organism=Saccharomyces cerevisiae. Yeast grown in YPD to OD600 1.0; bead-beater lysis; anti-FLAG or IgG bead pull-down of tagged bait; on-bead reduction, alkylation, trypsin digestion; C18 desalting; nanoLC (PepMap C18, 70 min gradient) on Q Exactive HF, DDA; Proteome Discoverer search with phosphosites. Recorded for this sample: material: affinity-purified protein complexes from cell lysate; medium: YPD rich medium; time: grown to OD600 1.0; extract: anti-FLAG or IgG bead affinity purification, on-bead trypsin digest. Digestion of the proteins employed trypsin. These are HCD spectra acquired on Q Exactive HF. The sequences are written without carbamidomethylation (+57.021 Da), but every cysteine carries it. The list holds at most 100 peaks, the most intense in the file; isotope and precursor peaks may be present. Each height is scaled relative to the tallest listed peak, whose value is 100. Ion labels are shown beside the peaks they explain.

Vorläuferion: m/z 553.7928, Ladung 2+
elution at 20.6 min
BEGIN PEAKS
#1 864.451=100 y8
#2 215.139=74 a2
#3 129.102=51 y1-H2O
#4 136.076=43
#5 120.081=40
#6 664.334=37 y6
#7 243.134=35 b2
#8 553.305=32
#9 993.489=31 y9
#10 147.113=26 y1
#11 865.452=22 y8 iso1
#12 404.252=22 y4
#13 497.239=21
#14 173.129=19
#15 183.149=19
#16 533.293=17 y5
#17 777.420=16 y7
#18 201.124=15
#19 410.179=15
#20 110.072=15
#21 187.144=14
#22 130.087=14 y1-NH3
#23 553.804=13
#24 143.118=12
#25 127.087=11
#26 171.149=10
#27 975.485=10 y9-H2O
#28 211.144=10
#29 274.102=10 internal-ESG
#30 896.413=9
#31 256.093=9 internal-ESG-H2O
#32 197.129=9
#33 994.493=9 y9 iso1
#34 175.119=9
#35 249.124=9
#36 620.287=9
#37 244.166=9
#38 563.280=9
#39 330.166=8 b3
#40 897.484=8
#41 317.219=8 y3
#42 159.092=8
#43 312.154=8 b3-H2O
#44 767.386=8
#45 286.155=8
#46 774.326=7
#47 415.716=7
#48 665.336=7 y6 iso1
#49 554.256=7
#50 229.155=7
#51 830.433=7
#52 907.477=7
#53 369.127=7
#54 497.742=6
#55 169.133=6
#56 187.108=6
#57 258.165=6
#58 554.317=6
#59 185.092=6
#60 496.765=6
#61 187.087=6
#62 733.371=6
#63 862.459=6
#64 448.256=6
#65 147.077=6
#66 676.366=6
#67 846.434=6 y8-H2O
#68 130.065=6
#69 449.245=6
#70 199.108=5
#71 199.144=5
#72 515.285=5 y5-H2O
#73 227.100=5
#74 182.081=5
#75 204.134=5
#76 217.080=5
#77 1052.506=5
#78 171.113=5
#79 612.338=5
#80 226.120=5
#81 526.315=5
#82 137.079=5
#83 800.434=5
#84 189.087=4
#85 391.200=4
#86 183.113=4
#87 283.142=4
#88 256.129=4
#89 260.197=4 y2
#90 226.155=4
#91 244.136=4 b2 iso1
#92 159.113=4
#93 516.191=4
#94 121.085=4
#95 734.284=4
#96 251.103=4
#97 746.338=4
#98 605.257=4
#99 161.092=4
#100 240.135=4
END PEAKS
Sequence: LESLMESGLK (99%)
PTMs: none; Chemical formula: C47H83N11O17S; Theoretical neutral mass: 1105.5689 Da; Precursor error: +1.9 ppm; Matched intensity: 45%; Backbone bonds with an ion: 9 of 9; Measured neutral mass: 1105.571 Da; Residues the ladder does not order: none